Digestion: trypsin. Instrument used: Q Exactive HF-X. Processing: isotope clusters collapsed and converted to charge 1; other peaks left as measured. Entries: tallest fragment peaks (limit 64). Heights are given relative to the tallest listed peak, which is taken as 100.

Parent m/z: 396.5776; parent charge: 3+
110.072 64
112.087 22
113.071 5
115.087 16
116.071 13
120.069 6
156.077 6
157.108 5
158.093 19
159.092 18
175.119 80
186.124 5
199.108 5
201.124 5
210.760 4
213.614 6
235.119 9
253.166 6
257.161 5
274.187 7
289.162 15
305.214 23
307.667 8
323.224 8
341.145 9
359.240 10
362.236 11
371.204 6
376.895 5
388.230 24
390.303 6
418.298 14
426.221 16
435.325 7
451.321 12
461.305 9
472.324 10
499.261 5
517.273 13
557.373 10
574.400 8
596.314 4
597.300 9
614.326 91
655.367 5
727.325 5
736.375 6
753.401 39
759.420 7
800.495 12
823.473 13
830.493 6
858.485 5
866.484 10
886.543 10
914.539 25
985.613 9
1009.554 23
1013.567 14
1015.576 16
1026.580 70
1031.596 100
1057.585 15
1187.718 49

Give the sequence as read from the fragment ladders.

The precursor appears at m/z 396.5776 with charge 3+; its neutral mass is 1186.711 Da.

In the y series, reading runs from the C-terminus and begins at water plus a proton (19.018):
y1 175.119: +156.101 = R
y2 274.187: +99.068 = V
y3 388.230: +114.043 = N
y4 517.273: +129.043 = E
y5 614.326: +97.053 = P
What remains between the final y ion and the whole peptide (MH+)? 573.39 = maybe L/I + R, after taking off the terminal +304.21; order not shown

b series | from N-terminus | start H+ (1.007):
b1 418.298: +417.291 = L/I with the terminal +304.21
b2 574.400: +156.102 = R
b4 800.495: +226.095 = maybe E + P; order not shown
b5 914.539: +114.044 = N
From the final b ion to the full peptide (MH+, water subtracted): 255.17 = maybe R + V; order not shown

With a calculated mass of 1186.711 Da, [+304.2071]-LRPENVR is the matched peptide. Telling L from I takes more than these masses.

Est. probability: 0.99
Annotated peaks: 614.326 -> y5, 175.119 -> y1, 1187.718 -> precursor, 753.401 -> y6-NH3, 914.539 -> b5, 388.230 -> y3, 305.214 -> intact tag, 112.087 -> R-NH3 immonium, 158.093 -> y1-NH3, 418.298 -> b1, 517.273 -> y4, 800.495 -> b4, 557.373 -> b2-NH3, 886.543 -> a5, 341.145 -> PEN internal, 597.300 -> y5-NH3, 307.667 -> y5^2+, 574.400 -> b2, 274.187 -> y2, 371.204 -> y3-NH3, 390.303 -> a1, 499.261 -> y4-H2O, 257.161 -> y2-NH3, 157.108 -> y1-H2O, 596.314 -> y5-H2O